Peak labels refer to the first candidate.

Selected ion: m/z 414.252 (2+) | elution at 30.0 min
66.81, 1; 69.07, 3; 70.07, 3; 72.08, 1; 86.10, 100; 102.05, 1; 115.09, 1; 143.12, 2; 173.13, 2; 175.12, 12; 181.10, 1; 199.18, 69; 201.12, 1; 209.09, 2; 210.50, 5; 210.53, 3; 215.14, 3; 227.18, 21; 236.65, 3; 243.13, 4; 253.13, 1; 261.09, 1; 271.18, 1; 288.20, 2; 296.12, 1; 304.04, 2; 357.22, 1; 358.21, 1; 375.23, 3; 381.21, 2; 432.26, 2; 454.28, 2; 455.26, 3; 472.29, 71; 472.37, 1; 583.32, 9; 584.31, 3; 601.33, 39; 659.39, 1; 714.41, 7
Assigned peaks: 175.12 y1; 288.20 y2; 375.23 y3; 472.29 y4; 236.65 y4^2+; 601.33 y5; 714.41 y6; 227.18 b2; 271.18 y2-17; 357.22 y3-18; 358.21 y3-17; 454.28 y4-18; 455.26 y4-17; 583.32 y5-18; 199.18 a2; 173.13 int. SI-28; 201.12 int. SI; 215.14 int. LE-28; 243.13 int. LE; 70.07 Imm-P; 86.10 Imm-L/I; 102.05 Imm-E
Rank 1: LLEPSIR (prob. 0.50) / IIEPSLR (prob. 0.50)
Neutral mass: 826.489 Da

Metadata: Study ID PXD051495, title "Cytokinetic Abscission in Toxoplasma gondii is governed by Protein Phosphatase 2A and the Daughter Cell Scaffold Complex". The sample was prepared from Toxoplasma gondii. Proteolysis: trypsin. The measurements were made on Q Exactive HF.